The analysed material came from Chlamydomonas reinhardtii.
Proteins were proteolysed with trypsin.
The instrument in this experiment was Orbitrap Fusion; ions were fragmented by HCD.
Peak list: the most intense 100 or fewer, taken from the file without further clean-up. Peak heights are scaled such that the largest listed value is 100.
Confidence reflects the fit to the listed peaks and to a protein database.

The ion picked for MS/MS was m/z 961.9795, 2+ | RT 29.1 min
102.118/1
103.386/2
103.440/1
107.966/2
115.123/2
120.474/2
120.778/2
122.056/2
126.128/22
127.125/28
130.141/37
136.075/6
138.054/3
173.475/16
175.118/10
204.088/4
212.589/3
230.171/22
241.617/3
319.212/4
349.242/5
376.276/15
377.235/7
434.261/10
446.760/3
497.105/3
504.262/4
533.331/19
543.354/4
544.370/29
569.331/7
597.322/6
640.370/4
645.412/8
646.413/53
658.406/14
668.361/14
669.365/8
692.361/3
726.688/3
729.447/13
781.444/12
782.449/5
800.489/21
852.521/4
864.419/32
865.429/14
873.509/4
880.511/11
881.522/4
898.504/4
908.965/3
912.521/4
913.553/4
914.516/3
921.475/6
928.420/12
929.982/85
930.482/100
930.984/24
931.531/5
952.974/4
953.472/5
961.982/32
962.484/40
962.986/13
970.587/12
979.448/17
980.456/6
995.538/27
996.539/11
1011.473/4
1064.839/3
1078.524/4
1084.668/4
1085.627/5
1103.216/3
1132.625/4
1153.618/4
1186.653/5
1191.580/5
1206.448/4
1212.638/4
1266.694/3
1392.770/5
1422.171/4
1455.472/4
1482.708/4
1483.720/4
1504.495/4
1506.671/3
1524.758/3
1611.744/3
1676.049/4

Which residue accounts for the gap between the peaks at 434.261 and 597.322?
The difference is 163.061, which corresponds to tyrosine (Y), residue mass 163.063.

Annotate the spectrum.
reporter = 126.13 | reporter = 127.13 | reporter = 130.14 | imm. Y = 136.08 | y1 = 175.12 | tag ion = 230.17 | a1 = 349.24 | b1 = 377.24 | b2 = 434.26 | a3 = 569.33 | b3 = 597.32 | b4 = 668.36 | b4 isotope = 669.37 | b5 = 781.44 | b5 isotope = 782.45 | a6 = 852.52 | y8-64 = 864.42 | y8-64 isotope = 865.43 | b6 = 880.51 | b6 isotope = 881.52 | y8 = 928.42 | parent-64^2+ = 929.98 | parent-64^2+ isotope = 930.48 | parent-64^2+ 2nd isotope = 930.98 | parent-18^2+ = 952.97 | parent-18^2+ isotope = 953.47 | parent^2+ = 961.98 | parent^2+ isotope = 962.48 | parent^2+ 2nd isotope = 962.99 | y9-64 = 979.45 | y9-64 isotope = 980.46 | b7 = 995.54 | b7 isotope = 996.54 | b9 = 1153.62 | b10 = 1266.69

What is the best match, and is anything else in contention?
1. (tmt)-FGYALVN(deam)GTIGM(ox)YDR	0.99

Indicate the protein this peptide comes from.
Bardet-Biedl syndrome 2 protein homolog (CHLRE_06g257250v5, A0A2K3DMF6), residues 205 to 219.

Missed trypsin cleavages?
None were missed.